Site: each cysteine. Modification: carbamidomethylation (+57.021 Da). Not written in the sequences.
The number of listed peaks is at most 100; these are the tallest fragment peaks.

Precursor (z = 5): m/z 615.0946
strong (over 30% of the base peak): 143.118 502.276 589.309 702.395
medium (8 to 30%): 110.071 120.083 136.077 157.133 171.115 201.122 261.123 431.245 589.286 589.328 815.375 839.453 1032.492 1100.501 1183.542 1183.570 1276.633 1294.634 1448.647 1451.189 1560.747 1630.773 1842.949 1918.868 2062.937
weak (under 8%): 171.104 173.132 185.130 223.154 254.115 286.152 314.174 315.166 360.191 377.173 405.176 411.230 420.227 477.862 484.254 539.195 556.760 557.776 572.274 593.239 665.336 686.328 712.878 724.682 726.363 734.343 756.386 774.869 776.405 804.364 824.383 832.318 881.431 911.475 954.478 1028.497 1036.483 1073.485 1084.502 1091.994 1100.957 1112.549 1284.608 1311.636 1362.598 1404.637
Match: AVGSPYVVESTGVYLSIQAASDHISAGAQR with a potassium ion in place of a proton (+37.956 Da); the site is not settled
Confidence in the match: 0.40
Observed mass: 3070.437 Da
Identified fragments: 589.309 y6; 143.118 a2; 702.395 y7; 502.276 y5; 839.453 y8; 110.071 H immonium; 171.115 b2; 1451.189 y28²⁺; 431.245 y4; 136.077 Y immonium; 261.123 int. PY; 1560.747 b15; 1183.570 y12; 1294.634 y13-NH3; 1276.633 b25-H2O²⁺; 1311.636 y13; 286.152 y2-NH3; 1112.549 y11; 572.274 y6-NH3; 712.878 y14²⁺; 756.386 y15²⁺; 954.478 y9; 1284.608 b13; 420.227 y8²⁺; 411.230 y8-H2O²⁺; 315.166 b4; 405.176 int. GSPY

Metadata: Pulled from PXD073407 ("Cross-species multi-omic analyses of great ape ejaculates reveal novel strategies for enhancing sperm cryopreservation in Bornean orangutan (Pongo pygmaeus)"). The study covers Pan troglodytes and Pongo pygmaeus. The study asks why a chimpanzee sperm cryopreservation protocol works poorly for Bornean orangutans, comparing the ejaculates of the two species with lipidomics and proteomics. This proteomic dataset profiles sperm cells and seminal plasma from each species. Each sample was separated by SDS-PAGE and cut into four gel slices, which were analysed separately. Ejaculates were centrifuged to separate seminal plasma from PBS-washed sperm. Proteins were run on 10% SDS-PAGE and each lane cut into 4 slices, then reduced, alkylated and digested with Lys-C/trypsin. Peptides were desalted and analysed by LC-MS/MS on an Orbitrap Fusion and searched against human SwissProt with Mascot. Recorded for this sample: material: sperm cells. Protease for the digest: trypsin. The mass spectrometer was Orbitrap Fusion.